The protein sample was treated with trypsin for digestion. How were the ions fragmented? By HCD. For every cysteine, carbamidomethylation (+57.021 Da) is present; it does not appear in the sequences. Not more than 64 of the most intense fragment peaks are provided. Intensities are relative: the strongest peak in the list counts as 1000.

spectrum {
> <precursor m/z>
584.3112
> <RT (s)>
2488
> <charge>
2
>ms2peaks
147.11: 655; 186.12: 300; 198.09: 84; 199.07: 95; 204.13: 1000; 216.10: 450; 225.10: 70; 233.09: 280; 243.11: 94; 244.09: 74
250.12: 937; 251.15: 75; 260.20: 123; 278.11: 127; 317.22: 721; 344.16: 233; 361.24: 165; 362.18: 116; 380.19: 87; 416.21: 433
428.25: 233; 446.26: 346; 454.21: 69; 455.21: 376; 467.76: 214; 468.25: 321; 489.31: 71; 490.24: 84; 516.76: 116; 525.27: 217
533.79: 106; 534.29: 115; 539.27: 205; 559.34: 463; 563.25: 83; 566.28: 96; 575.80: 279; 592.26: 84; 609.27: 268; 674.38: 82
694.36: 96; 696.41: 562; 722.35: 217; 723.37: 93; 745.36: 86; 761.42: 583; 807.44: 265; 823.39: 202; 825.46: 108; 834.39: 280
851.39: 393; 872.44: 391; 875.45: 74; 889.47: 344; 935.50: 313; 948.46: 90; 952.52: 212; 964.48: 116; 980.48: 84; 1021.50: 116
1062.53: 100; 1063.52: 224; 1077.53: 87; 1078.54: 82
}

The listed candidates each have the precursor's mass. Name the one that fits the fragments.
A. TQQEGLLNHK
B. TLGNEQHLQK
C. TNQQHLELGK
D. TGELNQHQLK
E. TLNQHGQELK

Final answer: C, TNQQHLELGK. b and y ions matched to peaks: 3 for A, 3 for B, 15 for C, 4 for D and 4 for E.

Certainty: almost certain
Interpreted peaks:
y2+: 204.13
y3+: 317.22
y1+: 147.11
y6+: 696.41
y5+: 559.34
b2+: 216.10
b7+: 851.39
y4+: 446.26
y8-NH3++: 468.25
y8-NH3+: 935.50
y2-H2O+: 186.12
prec-NH3++: 575.80
b5+: 609.27
y7-NH3+: 807.44
b3+: 344.16
y4-H2O+: 428.25
y9-NH3++: 525.27
b6+: 722.35
y8-H2O++: 467.76
y8+: 952.52
int. HLE-H2O: 362.18
b9+: 1021.50
b8+: 964.48
y9++ M+1: 534.29
y9++: 533.79
b2-NH3+: 199.07
int. NQ: 243.11
int. HLE: 380.19
b2-H2O+: 198.09
int. HL: 251.15